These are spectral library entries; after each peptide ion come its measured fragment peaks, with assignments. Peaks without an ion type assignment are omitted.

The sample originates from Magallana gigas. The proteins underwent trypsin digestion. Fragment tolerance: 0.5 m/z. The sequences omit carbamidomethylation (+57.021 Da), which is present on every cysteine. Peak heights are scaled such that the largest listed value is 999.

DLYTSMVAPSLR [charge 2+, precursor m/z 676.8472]
472.4 999 y4
473.4 65 y4 M+1
493.3 74 b4
543.4 639 y5
619.5 74 y11(2+)
642.5 434 y6
668.0 351 p-18(2+)
693.4 132 b6-18
711.4 188 b6
773.5 180 y7
792.4 136 b7-18
810.5 507 b7
811.5 67 b7 M+1
860.5 172 y8
863.4 197 b8-18
881.5 801 b8
882.5 100 b8 M+1
961.5 264 y9
962.5 136 y9 M+1
Match probability: 0.99

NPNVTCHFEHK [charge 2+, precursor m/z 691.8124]
425.2 57 b4
560.2 62 y4
577.4 102 y9-18(2+)
586.4 227 y9(2+)
618.9 182 b10(2+)
635.0 332 y10(2+)
683.0 999 p-18(2+)
857.4 70 y6
958.3 200 y7
959.3 77 y7 M+1
970.3 67 b8
1057.4 97 y8
1099.3 92 b9
Match probability: 0.90

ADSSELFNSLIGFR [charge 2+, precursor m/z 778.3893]
379.3 907 y3
472.1 94 b5-18
490.2 89 b5
492.3 533 y4
585.3 165 b6-18
603.3 263 b6
605.4 229 y5
685.4 109 y12(2+)
692.5 430 y6
732.4 153 b7-18
750.4 350 b7
769.2 460 p-18(2+)
806.5 697 y7
807.5 135 y7 M+1
864.4 160 b8
935.5 83 y8-18
936.5 144 y8-17
951.4 127 b9
953.5 999 y8
954.6 223 y8 M+1
1046.5 174 b10-18
1064.5 225 b10
1066.6 537 y9
1067.6 151 y9 M+1
1159.5 267 b11-18
1177.6 619 b11
1178.6 249 b11 M+1
1195.7 125 y10
1234.6 81 b12
1381.7 170 b13
1382.7 88 b13 M+1
Match probability: 0.99